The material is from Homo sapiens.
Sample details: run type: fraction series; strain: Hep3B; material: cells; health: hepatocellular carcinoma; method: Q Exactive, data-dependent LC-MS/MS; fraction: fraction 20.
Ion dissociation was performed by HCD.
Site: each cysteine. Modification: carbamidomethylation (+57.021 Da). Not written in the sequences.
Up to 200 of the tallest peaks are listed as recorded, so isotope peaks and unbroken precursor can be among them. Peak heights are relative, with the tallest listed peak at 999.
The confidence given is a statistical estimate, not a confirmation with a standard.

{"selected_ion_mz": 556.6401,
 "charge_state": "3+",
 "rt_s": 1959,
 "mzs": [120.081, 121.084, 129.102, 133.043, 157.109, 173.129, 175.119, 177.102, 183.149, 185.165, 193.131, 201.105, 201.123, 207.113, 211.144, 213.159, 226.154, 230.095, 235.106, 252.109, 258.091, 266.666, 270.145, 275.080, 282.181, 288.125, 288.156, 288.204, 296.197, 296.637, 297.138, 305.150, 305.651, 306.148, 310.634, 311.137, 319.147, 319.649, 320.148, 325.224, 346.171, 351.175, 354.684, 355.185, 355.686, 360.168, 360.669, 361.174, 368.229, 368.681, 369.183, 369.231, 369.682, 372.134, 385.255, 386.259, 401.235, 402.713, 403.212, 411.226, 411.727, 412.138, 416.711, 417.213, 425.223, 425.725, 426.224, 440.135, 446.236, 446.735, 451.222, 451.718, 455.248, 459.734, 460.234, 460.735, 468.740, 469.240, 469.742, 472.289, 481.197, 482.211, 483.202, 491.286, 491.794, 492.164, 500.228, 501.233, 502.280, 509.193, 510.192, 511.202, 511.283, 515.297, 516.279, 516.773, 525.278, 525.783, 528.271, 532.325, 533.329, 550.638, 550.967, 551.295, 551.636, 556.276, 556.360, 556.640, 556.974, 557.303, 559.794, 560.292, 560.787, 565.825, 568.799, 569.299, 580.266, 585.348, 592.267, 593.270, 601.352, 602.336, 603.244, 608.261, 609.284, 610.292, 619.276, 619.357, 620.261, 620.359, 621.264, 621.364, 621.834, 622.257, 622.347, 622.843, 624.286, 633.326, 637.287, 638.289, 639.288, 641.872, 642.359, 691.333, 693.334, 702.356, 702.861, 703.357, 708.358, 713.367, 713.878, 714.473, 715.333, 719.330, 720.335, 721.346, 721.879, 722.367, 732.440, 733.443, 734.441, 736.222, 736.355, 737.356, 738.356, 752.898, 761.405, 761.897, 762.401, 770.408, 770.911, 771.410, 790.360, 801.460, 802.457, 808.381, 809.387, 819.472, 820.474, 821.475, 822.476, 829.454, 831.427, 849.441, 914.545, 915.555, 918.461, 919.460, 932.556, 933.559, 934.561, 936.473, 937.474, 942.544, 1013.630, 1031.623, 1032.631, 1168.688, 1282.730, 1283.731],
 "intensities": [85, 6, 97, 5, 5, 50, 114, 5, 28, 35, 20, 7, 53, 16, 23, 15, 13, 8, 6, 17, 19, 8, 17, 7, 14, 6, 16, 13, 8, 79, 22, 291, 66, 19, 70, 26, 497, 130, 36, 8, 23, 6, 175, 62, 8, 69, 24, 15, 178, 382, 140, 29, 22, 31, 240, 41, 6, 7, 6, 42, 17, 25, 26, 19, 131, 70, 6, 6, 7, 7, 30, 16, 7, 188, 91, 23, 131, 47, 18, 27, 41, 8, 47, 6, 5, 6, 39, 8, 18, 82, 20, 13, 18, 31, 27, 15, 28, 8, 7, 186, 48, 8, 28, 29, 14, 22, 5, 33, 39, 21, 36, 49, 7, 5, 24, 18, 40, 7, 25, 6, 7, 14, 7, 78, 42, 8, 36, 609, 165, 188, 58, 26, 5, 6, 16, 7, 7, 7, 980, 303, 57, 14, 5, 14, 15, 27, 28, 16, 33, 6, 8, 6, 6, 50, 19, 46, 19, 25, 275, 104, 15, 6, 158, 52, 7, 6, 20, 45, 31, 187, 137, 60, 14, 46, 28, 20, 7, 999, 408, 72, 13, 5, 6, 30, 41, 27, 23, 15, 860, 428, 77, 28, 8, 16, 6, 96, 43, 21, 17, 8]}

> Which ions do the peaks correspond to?
y1 +R: 175.12
y2 +I: 288.20
y3 +P: 385.26
y3++: 193.13
y4 +F: 532.33
y4++: 266.67
y5 +S: 619.36
y6 +L: 732.44
y7 +S: 819.47
y8 +L: 932.56
y9 +V: 1031.62
y10 +H: 1168.69
y11 +N: 1282.73
y11++: 641.87
y12++ +C: 721.88
y13++ +P: 770.41
b2 +KP: 226.15
b4 +CN: 500.23
b5 +H: 637.29
b5++: 319.15
b6 +V: 736.36
b6++: 368.68
b7 +L: 849.44
b7++: 425.22
b8 +S: 936.47
b8++: 468.74
b9++ +L: 525.28
b10++ +S: 568.80
y1-H2O: 157.11
y3-NH3: 368.23
y4-NH3: 515.30
y7-H2O: 801.46
y7-H2O++: 401.24
y8-H2O: 914.55
y12-NH3++: 713.37
y13-H2O++: 761.41
y13-NH3++: 761.90
b4-NH3: 483.20
b5-H2O: 619.28
b5-NH3: 620.26
b5-NH3++: 310.63
b6-NH3: 719.33
b6-NH3++: 360.17
b7-H2O: 831.43
b7-NH3++: 416.71
b8-H2O: 918.46
b8-H2O++: 459.73
b9-H2O++: 516.28
b9-NH3++: 516.77
b10-H2O++: 559.79
b11-H2O++: 633.33
a6: 708.36
precursor-H2O+++: 550.64
precursor-NH3+++: 550.97
precursor+++: 556.64
LS-CO internal: 173.13
PI-CO internal: 183.15
VL-CO internal: 185.17
LS internal: 201.12
SF-CO internal: 207.11
PI internal: 211.14
VL internal: 213.16
PC-CO internal: 230.10
SF internal: 235.11
NH internal: 252.11
PC internal: 258.09
SLS-H2O internal: 270.15
CN internal: 275.08
SLS internal: 288.16
NHV internal: 351.18
PCN internal: 372.13
CNH internal: 412.14
PCNH internal: 509.19
PCNHV internal: 608.26
PCNHVL internal: 721.35
imm. F: 120.08
imm. C(cam): 133.04
imm. F isotope: 121.08
b5-NH3++ isotope: 311.14
b5++ isotope: 319.65
b5++ 2nd isotope: 320.15
b6-NH3++ isotope: 360.67
b6-NH3++ 2nd isotope: 361.17
b6++ isotope: 369.18
y3-NH3 isotope: 369.23
b6++ 2nd isotope: 369.68
y3 isotope: 386.26
b7-NH3++ isotope: 417.21
b7++ isotope: 425.73
b7++ 2nd isotope: 426.22
b8-H2O++ isotope: 460.23
b8-H2O++ 2nd isotope: 460.74
b8++ isotope: 469.24
b8++ 2nd isotope: 469.74
b4 isotope: 501.23
PCNH internal isotope: 510.19
b9++ isotope: 525.78
y4 isotope: 533.33
precursor+++ isotope: 556.97
b10-H2O++ isotope: 560.29
b10++ isotope: 569.30
y5 isotope: 620.36
b5-NH3 isotope: 621.26
y5 2nd isotope: 621.36
b5 isotope: 638.29
b5 2nd isotope: 639.29
b6-NH3 isotope: 720.34
y6 isotope: 733.44
y6 2nd isotope: 734.44
b6 isotope: 737.36
b6 2nd isotope: 738.36
y13-NH3++ isotope: 762.40
y13++ isotope: 770.91
y13++ 2nd isotope: 771.41
y7-H2O isotope: 802.46
y7 isotope: 820.47
y7 2nd isotope: 821.48
y7 3rd isotope: 822.48
y8-H2O isotope: 915.56
b8-H2O isotope: 919.46
y8 isotope: 933.56
y8 2nd isotope: 934.56
b8 isotope: 937.47
y9 isotope: 1032.63
y11 isotope: 1283.73

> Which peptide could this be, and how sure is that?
{"KPCNHVLSLSFPIR": 0.99}